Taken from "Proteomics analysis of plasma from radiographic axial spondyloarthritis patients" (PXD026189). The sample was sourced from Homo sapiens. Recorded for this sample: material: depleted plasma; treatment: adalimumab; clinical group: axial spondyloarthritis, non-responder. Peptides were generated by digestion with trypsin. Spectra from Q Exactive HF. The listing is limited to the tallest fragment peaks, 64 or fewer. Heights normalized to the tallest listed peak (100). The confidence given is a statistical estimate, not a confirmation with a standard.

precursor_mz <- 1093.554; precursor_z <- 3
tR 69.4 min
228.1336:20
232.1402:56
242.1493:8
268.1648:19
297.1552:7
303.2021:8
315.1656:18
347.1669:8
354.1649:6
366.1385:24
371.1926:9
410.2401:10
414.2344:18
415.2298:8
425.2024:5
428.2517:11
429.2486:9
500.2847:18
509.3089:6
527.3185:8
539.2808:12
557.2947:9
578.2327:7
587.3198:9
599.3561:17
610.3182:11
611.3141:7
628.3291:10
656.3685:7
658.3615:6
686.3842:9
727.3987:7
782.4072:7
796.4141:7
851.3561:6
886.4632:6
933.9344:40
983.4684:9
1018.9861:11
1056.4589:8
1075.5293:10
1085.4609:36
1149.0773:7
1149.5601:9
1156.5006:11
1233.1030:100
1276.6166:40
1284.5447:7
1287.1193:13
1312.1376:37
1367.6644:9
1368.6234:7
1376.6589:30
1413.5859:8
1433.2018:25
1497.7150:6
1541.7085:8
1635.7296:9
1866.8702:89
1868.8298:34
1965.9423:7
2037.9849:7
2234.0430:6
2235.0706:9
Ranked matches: {"VSVQLEASPAFLAVPVEKEQAPHC[Carbamidomethyl]IC[Carbamidomethyl]AN[Deamidated]GR": "99%"}
PTMs: carbamidomethylation on C24, carbamidomethylation on C26 and deamidation on N28; Monoisotopic mass: 3277.6224 Da; Matched intensity: 75%; Bonds covered: 19 of 29; Protein: Alpha-2-macroglobulin (A2M, P01023); Protein's organism: Homo sapiens; Measured neutral mass: 3277.640 Da; Stretches of unproven order: V1-Q4, P9-A10, P15-E17, P22-H23, C24-I25, C26-A27, G29-R30
Peak identities:
228.1336  VQ internal
232.1402  y2
242.1493  QL internal
268.1648  b3-H2O
297.1552  QAP internal
315.1656  SVQ internal
347.1669  y3
371.1926  QLE internal
414.2344  b4
428.2517  SVQL internal
429.2486  PAFL internal
500.2847  PAFLA internal
509.3089  b5-H2O
527.3185  b5
578.2327  y5
599.3561  PAFLAV internal
656.3685  b6
727.3987  b7
796.4141  b8-H2O
851.3561  y7
933.9344  y16++
983.4684  y17++
1018.9861  y18++
1075.5293  y19++
1085.4609  y9
1149.0773  y20++
1156.5006  y10
1233.1030  y22++
1276.6166  y23++
1284.5447  y11
1312.1376  y24++
1367.6644  y25-H2O++
1376.6589  y25++
1413.5859  y12
1433.2018  y26++
1541.7085  y13
1866.8702  y16
1965.9423  y17